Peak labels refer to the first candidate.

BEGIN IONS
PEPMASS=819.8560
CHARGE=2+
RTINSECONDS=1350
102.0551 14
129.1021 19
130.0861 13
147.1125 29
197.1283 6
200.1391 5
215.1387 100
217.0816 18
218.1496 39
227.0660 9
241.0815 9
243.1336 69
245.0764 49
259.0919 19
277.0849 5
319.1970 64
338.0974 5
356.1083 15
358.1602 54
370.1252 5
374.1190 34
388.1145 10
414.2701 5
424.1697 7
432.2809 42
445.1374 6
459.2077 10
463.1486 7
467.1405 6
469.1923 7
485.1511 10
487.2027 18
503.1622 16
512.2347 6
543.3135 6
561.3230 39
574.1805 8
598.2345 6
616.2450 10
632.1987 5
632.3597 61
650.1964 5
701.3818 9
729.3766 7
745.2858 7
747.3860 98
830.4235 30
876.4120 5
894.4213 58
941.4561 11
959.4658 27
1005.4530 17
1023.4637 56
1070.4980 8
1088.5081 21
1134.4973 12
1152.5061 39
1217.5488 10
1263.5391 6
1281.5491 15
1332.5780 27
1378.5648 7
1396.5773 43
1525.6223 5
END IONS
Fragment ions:
147.11 y1 +K
218.15 y2 +A
319.20 y3 +T
432.28 y4 +L
561.32 y5 +E
632.36 y6 +A
747.39 y7 +N[Deamidated]
894.42 y8 +M[Oxidation]
1023.46 y9 +E
512.23 y9++
1152.51 y10 +E
1281.55 y11 +E
1396.58 y12 +D
1525.62 y13 +E
243.13 b2 +LE
358.16 b3 +D
487.20 b4 +E
616.25 b5 +E
745.29 b6 +E
129.10 y1-H2O
130.09 y1-NH3
200.14 y2-H2O
414.27 y4-H2O
543.31 y5-H2O
729.38 y7-H2O
830.42 y8-CH4SO
876.41 y8-H2O
959.47 y9-CH4SO
1005.45 y9-H2O
1088.51 y10-CH4SO
1134.50 y10-H2O
1217.55 y11-CH4SO
1263.54 y11-H2O
1332.58 y12-CH4SO
1378.56 y12-H2O
469.19 b4-H2O
598.23 b5-H2O
215.14 a2
459.21 a4
217.08 internal ED-CO
227.07 internal ED-H2O
241.08 internal EE-H2O
245.08 internal ED
259.09 internal EE
277.08 internal EM[Oxidation]
356.11 internal EDE-H2O
374.12 internal EDE
463.15 internal EM[Oxidation]N[Deamidated]A
503.16 internal EDEE
102.06 immonium E
Putative peptide: LEDEEEM[Oxidation]N[Deamidated]AELTAK
P(correct): 99%
Mods: oxidation on M7 and deamidation on N8; Calculated mass: 1637.6978 Da; Precursor error: -0.2 ppm; Matched intensity: 93%; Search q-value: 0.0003

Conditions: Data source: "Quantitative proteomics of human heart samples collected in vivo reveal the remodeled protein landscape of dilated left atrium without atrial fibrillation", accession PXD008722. The sample derives from Homo sapiens. Sample conditions: material: right atrium biopsy; clinical group: mitral valve regurgitation; fraction: 3. Proteolysis: trypsin. The measurements used Q Exactive as the mass spectrometer and HCD for fragmentation.